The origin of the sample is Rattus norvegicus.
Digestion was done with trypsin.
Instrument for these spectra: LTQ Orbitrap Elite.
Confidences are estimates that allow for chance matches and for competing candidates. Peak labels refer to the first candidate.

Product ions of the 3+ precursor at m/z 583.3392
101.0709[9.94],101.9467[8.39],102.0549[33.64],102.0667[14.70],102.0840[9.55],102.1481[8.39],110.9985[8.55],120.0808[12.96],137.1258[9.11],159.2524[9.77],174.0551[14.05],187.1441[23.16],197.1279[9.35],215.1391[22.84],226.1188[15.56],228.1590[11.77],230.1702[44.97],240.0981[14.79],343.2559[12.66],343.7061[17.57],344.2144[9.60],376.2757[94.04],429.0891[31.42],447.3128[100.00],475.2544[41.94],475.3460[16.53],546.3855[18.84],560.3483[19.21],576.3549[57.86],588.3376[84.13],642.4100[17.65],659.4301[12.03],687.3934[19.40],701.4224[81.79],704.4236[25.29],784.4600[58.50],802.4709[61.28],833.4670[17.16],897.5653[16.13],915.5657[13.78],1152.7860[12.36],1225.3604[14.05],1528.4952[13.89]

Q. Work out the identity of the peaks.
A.
376.28: y1+
447.31: y2+
576.35: y3+
704.42: y4+
833.47: y5+
344.21: b1+
475.25: b2+
588.34: b3+
701.42: b4+
802.47: b5+
915.57: b6+
687.39: y4-NH3+
343.71: y4-H2O++
784.46: b5-H2O+
560.35: a3+
187.14: internal-LT-CO
197.13: internal-LT-H2O
215.14: internal-LT
101.07: Q immonium
102.05: E immonium
230.17: cleaved tag

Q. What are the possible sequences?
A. (+229.16)-NMLLTLEQEAK(+229.16)
Conf.: 99%

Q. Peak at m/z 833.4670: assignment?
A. m/z 833.4670 is identified as y5+, representing the last 5 residues (EQEAK), charge 1+.

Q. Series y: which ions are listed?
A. y1, y2, y3, y4 and y5.